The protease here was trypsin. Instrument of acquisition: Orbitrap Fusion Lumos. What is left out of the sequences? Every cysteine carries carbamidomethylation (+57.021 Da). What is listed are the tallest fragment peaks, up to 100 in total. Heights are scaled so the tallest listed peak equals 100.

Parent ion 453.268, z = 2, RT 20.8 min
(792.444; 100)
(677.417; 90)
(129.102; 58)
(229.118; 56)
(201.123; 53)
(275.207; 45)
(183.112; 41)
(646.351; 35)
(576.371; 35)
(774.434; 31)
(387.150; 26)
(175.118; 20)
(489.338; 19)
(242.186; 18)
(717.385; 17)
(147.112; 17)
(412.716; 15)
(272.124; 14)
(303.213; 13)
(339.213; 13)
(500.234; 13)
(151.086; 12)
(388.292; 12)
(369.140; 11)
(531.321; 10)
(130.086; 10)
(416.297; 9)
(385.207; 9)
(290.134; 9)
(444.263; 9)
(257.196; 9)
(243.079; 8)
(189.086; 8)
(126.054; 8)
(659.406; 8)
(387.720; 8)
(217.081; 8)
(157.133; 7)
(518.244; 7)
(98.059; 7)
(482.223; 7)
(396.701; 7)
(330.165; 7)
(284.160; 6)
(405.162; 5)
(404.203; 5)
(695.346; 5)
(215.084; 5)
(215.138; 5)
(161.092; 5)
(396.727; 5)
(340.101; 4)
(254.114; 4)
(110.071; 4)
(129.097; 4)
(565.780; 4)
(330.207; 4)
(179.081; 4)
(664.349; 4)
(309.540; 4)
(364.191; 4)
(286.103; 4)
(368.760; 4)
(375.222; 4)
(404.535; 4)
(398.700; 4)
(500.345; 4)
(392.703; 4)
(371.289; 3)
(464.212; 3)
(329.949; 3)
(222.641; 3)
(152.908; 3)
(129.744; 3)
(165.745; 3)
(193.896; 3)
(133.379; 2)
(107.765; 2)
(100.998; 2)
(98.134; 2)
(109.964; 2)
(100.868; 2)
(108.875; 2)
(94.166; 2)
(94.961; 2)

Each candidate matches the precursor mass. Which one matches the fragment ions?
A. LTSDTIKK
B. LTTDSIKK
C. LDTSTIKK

Choice C, LDTSTIKK. How many b and y ions match? 8 for A, 7 for B and 12 for C.

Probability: 99%
Peaks accounted for:
mz,ion
792.444,y7
677.417,y6
129.102,y1-H2O
229.118,b2
201.123,a2
275.207,y2
576.371,y5
774.434,y7-H2O
489.338,y4
242.186,IK internal
147.112,y1
272.124,TST-H2O internal
339.213,y6++
500.234,b5-H2O
388.292,y3
130.086,y1-NH3
290.134,TST internal
444.263,p-H2O++
257.196,y2-H2O
189.086,TS internal
659.406,y6-H2O
387.720,y7-H2O++
217.081,DT internal
518.244,b5
330.165,b3
405.162,DTST internal
215.138,TI internal
161.092,TS-CO internal
396.727,y7++
330.207,y6-H2O++